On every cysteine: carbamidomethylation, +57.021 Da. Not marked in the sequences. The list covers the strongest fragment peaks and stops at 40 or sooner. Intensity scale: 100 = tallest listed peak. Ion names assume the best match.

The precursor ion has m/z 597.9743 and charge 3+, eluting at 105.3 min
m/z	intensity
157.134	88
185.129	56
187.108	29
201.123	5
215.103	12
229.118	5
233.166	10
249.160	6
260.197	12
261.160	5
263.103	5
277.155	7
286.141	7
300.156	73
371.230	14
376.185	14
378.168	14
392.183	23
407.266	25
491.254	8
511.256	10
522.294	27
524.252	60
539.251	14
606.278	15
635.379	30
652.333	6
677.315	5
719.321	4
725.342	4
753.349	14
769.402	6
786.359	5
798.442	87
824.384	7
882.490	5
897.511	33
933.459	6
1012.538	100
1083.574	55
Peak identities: {"y(2)-17": 187.108, "b(6)": 786.359}
Candidates:
  AHLYWDIFINSEVGK - 0.55
Probable co-eluting peptide: LADVYLDFIK, charge 2, m/z 598.83; its peaks: b(2) 185.129, y(2) 260.197, b(3) 300.156, y(3) 407.266, y(4) 522.294, y(5) 635.379, y(6) 798.442, y(7) 897.511, y(8) 1012.538, y(9) 1083.574

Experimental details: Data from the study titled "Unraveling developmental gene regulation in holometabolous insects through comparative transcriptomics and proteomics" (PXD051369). Sample: Bombyx mori. Sample details: material: whole animal; time: pupa, day 3 post-pupation; stage: pupa. The proteins had been digested by trypsin. Measured on Orbitrap Exploris 480 (HCD).